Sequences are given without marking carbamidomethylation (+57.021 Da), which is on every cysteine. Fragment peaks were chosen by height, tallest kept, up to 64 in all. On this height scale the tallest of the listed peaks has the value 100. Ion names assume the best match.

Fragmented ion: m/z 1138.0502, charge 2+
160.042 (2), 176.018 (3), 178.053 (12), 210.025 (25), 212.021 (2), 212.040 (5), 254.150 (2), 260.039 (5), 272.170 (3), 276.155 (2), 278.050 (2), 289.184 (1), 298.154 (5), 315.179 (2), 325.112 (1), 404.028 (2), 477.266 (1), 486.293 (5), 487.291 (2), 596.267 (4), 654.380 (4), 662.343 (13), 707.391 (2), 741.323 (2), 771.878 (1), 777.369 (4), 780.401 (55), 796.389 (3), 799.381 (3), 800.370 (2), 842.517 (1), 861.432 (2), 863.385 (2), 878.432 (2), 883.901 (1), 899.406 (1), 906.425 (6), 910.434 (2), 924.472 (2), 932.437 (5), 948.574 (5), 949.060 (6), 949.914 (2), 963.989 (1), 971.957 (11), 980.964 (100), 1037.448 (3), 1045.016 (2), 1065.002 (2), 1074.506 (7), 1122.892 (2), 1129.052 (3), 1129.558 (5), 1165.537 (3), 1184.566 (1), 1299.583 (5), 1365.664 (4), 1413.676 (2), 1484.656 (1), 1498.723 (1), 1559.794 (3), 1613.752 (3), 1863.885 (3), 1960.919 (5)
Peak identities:
289.184	y3
477.266	y5
662.343	y7
777.369	y8
906.425	y9
1037.448	y10
1165.537	y11
1365.664	y13
883.901	y17^2
1863.885	y18
932.437	y18^2
1960.919	y19
980.964	y19^2
1045.016	y20^2
315.179	b2
910.434	b8
1498.723	b13
1613.752	b14
1065.002	b20^2
971.957	y19-18^2
298.154	b2-17
1129.052	precursor-18^2
1129.558	precursor-17^2
596.267	int PPQGTD
Best candidate: WKPPQGTDSIKMEN[+0.9840]GQSTAAK (confident)
PTMs: deamidation on N14 | Molecular formula: C97H155N27O34S | Calculated monoisotopic mass: 2274.0950 Da | Precursor error: -4.0 ppm | Matched intensity: 50% | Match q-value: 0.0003 | Organism: Homo sapiens | Neutral mass: 2274.086 Da

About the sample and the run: The study covers Homo sapiens and Mus musculus. The proteins were cleaved with trypsin. Data acquired on Q Exactive.